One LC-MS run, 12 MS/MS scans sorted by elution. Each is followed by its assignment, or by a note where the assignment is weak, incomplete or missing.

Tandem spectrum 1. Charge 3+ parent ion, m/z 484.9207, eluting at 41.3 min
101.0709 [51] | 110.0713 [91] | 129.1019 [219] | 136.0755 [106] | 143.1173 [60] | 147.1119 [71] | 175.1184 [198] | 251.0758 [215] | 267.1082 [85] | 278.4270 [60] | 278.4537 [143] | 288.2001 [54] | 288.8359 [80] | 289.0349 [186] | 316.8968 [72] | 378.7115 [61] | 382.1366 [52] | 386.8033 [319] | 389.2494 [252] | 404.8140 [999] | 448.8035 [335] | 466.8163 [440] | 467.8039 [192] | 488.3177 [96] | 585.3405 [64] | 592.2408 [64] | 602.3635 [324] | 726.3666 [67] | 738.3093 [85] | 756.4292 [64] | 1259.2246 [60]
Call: EHDIDQLNVTLR (confidence 0.99)
Chemical formula: C61H101N19O22
Bond coverage: 8 of 11
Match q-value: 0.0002
Taxon: Saccharomyces cerevisiae
Order not shown by the fragments: E1-H2, I4-Q6
Fragment ions:
* 101.07 = immonium Q
* 110.07 = immonium H
* 175.12 = y1
* 267.11 = b2
* 288.20 = y2
* 382.14 = b3
* 389.25 = y3
* 488.32 = y4
* 585.34 = y5-NH3
* 592.24 = b5-H2O
* 602.36 = y5
* 738.31 = b6

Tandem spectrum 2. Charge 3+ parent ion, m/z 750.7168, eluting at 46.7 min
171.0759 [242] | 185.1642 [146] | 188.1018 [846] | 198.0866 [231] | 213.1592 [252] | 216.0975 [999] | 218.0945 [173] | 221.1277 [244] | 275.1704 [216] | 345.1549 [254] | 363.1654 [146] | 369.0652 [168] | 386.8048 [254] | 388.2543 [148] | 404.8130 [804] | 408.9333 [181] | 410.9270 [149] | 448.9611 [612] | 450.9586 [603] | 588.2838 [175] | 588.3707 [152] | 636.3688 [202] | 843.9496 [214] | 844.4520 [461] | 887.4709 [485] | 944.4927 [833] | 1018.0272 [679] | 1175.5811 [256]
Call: NTFNSSSSENERPVLSILQK (confidence 0.90)
Chemical formula: C95H156N28O35
Bond coverage: 7 of 19
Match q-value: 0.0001
Taxon: Saccharomyces cerevisiae
Order not shown by the fragments: N1-T2, S6-L15, S16-I17, Q19-K20
Fragment ions:
* 185.16 = int(VL-CO)
* 188.10 = a2
* 198.09 = b2-H2O
* 213.16 = int(VL)
* 216.10 = b2
* 275.17 = y2
* 345.15 = b3-H2O
* 363.17 = b3
* 388.25 = y3
* 588.37 = y5
* 843.95 = y15++
* 887.47 = y16++
* 944.49 = y17++
* 1018.03 = y18++

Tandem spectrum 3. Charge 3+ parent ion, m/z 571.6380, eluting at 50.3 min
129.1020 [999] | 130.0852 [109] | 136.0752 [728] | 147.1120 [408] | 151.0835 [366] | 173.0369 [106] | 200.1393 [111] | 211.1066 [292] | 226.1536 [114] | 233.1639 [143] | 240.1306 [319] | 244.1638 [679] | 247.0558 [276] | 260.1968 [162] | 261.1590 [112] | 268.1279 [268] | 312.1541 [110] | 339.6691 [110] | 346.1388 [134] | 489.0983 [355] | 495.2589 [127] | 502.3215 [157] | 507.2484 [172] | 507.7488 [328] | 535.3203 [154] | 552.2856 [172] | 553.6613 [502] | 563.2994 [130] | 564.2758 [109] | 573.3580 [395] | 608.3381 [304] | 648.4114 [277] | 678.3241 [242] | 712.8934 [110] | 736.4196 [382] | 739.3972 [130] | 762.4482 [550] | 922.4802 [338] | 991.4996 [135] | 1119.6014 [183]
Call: QAHNLNLGEYALELK (confidence 0.99)
Chemical formula: C76H121N21O24
Bond coverage: 7 of 14
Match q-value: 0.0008
Taxon: Saccharomyces cerevisiae
Order not shown by the fragments: Q1-N6, G8-E9, L12-E13
Fragment ions:
* 129.10 = y1-H2O
* 130.09 = y1-NH3
* 136.08 = immonium Y
* 147.11 = y1
* 260.20 = y2
* 339.67 = b6++
* 502.32 = y4
* 573.36 = y5
* 678.32 = b6
* 736.42 = y6
* 922.48 = y8

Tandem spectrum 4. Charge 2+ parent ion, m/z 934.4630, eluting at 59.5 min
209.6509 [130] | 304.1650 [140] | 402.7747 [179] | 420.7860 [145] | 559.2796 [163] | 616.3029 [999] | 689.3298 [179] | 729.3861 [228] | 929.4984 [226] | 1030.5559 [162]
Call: VGFGESNFTSIIGPNGSGK (confidence 0.90)
Chemical formula: C82H126N22O28
Bond coverage: 6 of 18
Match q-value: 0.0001
Taxon: Saccharomyces cerevisiae
Order not shown by the fragments: V1-F3, G4-F8, S10-I11, P14-K19
Fragment ions:
* 304.17 = b3
* 559.28 = y6
* 616.30 = y7
* 729.39 = y8
* 929.50 = y10
* 1030.56 = y11

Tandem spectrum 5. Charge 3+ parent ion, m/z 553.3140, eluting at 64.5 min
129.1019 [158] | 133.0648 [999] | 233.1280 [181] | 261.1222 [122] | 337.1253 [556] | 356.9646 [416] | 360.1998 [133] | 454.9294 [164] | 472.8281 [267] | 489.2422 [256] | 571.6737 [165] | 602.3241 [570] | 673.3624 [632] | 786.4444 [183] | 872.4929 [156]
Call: SKFPEIVALAIENAR (confidence 0.90)
Chemical formula: C75H124N20O22
Bond coverage: 5 of 14
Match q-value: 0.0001
Taxon: Saccharomyces cerevisiae
Order not shown by the fragments: S1-A8, N13-R15
Fragment ions:
* 360.20 = y3
* 489.24 = y4
* 602.32 = y5
* 673.36 = y6
* 786.44 = y7
* 872.49 = b8

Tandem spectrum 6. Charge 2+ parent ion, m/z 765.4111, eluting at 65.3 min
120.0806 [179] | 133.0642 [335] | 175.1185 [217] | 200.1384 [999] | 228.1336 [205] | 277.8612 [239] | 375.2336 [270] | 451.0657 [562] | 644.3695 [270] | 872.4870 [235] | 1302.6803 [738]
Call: NLSTELLDENLLR (confidence 0.90)
Chemical formula: C65H112N18O24
Bond coverage: 4 of 12
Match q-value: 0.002
Taxon: Saccharomyces cerevisiae
Order not shown by the fragments: N1-L2, S3-L6, L7-D8, E9-L12
Fragment ions:
* 175.12 = y1
* 200.14 = a2
* 228.13 = b2
* 644.37 = y5
* 872.49 = y7
* 1302.68 = y11

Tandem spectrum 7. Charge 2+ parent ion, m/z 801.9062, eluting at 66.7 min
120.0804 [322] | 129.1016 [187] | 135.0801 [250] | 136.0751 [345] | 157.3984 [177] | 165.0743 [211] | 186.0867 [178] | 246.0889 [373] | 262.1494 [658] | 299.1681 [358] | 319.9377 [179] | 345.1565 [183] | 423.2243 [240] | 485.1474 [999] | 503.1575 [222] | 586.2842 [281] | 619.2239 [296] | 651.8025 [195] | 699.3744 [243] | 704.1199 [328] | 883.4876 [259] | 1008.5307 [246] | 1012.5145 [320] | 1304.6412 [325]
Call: LGQYEEALLYFEK (confidence 0.90)
Chemical formula: C76H111N15O23
Bond coverage: 5 of 12
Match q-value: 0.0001
Taxon: Saccharomyces cerevisiae
Order not shown by the fragments: L1-Q3, Y4-E6, A7-L8, F11-K13
Fragment ions:
* 120.08 = immonium F
* 129.10 = y1-H2O
* 136.08 = immonium Y
* 299.17 = b3
* 423.22 = y3
* 586.28 = y4
* 699.37 = y5
* 883.49 = y7
* 1304.64 = y10

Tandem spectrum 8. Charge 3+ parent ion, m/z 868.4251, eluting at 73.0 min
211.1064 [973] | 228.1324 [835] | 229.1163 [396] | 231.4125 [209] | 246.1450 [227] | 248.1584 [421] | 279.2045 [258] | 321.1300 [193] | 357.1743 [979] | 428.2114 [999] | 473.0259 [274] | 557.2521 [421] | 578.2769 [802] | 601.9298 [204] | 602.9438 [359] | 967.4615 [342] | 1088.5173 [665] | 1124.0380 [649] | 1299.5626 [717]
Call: [+42.0106]-SVQAEIGILDHVDGSSEFVSQDTK (confidence 0.90)
Chemical formula: C111H175N29O43
Bond coverage: 8 of 23
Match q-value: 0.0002
Taxon: Saccharomyces cerevisiae
Order not shown by the fragments: S1-V2, G7-V12, D13-V19, S20-D22, T23-K24
Fragment ions:
* 211.11 = b2-H2O
* 228.13 = int(VQ)
* 229.12 = b2
* 248.16 = y2
* 357.17 = b3
* 428.21 = b4
* 557.25 = b5
* 578.28 = y5
* 967.46 = y18++
* 1088.52 = y20++
* 1124.04 = y21++
* 1299.56 = y12

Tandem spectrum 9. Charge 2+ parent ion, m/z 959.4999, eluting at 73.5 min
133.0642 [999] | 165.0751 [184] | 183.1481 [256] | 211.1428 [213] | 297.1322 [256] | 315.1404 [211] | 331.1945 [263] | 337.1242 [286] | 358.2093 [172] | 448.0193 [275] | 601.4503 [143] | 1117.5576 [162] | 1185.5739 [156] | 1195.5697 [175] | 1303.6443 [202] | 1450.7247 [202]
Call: GSLPIFWEQDTSLISPK (confidence 0.90)
Chemical formula: C89H136N20O27
Bond coverage: 4 of 16
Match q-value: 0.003
Taxon: Saccharomyces cerevisiae
Order not shown by the fragments: G1-I5, E8-I14, S15-K17
Fragment ions:
* 331.19 = y3
* 1117.56 = y10
* 1303.64 = y11
* 1450.72 = y12

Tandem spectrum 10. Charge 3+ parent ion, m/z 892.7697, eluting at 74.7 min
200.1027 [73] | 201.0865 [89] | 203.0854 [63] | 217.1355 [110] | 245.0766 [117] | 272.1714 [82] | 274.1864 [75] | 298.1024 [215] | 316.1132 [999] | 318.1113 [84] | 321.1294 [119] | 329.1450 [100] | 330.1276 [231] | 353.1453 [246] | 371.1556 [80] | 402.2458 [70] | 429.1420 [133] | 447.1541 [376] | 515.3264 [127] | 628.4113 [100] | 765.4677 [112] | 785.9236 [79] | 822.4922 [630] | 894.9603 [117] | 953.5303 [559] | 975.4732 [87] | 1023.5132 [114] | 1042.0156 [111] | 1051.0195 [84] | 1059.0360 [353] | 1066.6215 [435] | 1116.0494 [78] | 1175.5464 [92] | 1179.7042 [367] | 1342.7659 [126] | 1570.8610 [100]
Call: EDAMIAQESMNNYLLMGHLLQVR (confidence 0.99)
Chemical formula: C114H186N32O36S3
Bond coverage: 17 of 22
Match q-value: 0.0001
Taxon: Saccharomyces cerevisiae
Order not shown by the fragments: E1-D2, Q7-E8, S9-M10, V22-R23
Fragment ions:
* 200.10 = int(AQ)
* 203.09 = int(AM)
* 245.08 = b2
* 274.19 = y2
* 298.10 = b3-H2O
* 316.11 = b3
* 318.11 = int(DAM)
* 329.15 = int(AQE)
* 402.25 = y3
* 429.14 = b4-H2O
* 447.15 = b4
* 515.33 = y4
* 628.41 = y5
* 765.47 = y6
* 785.92 = y13++
* 822.49 = y7
* 894.96 = y15++
* 953.53 = y8
* 1023.51 = y17++
* 1059.04 = y18++
* 1066.62 = y9
* 1179.70 = y10
* 1342.77 = y11
* 1570.86 = y13

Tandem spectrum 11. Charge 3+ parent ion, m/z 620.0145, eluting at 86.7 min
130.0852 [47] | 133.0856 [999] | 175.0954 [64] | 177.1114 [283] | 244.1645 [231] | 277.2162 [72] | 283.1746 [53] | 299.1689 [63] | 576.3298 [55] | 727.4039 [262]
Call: TTFLLIDDVLGQLGQPK (confidence 0.60)
Fragment ions:
* 130.09 = y1-NH3
* 244.16 = y2
* 299.17 = int(LGQ)
* 576.33 = b5
* 727.40 = y7

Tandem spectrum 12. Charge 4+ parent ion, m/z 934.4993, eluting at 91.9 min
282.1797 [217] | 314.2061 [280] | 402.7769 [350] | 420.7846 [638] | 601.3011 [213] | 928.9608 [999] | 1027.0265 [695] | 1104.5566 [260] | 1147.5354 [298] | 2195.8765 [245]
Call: VADQIATYLEPLAALLPVPGDTPLDINKDEVTTNK (confidence 0.60)
Fragment ions:
* 282.18 = int(PLA)
* 928.96 = y17++
* 1027.03 = y19++
* 1104.56 = b10

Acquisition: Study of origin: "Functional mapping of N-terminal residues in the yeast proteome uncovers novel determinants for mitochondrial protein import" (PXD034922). The biological material was derived from Saccharomyces cerevisiae. Experimental condition: strain: BY4741; material: cells; genotype: NAT3-protein A tagged; treatment: bait Nat3p (NatB); extract: IgG affinity purification of translating ribosomes (sel-TRAP). Protease for the digest: trypsin. Spectra were recorded on Q Exactive using HCD fragmentation.